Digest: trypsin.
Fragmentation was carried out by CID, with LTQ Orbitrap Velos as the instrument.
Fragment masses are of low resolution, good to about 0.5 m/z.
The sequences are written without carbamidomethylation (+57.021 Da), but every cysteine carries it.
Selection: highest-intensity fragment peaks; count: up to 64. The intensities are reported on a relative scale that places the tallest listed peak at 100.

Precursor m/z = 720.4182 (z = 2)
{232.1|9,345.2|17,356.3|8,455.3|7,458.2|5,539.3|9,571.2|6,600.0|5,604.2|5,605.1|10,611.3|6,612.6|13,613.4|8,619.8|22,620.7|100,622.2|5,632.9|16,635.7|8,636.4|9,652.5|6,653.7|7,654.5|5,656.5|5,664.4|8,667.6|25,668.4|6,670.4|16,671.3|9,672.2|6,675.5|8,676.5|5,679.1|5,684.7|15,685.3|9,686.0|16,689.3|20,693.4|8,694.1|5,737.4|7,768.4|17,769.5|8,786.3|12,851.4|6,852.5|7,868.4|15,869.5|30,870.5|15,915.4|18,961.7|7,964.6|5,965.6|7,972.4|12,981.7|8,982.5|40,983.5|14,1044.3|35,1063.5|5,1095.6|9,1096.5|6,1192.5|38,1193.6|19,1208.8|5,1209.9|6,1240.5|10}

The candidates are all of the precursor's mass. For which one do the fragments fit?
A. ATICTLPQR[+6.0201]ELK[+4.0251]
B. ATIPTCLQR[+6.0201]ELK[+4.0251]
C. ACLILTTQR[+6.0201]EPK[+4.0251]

Option C. Match counts for b and y ions: 1 for A, 1 for B and 16 for C.

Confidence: 0.99
Peak identities: 539.3 is y4 | 768.4 is y6 +TQ | 869.5 is y7 +T | 982.5 is y8 +L | 1095.6 is y9 +I | 1208.8 is y10 +L | 605.1 is y10 2+ | 685.3 is y11 2+ +C | 232.1 is b2 +AC | 345.2 is b3 +L | 458.2 is b4 +I | 571.2 is b5 +L | 1063.5 is b9 | 1192.5 is b10 +E | 851.4 is y7-H2O | 852.5 is y7-NH3 | 964.6 is y8-H2O | 965.6 is y8-NH3 | 769.5 is y6 M+1 | 870.5 is y7 M+1 | 983.5 is y8 M+1 | 1096.5 is y9 M+1 | 1193.6 is b10 M+1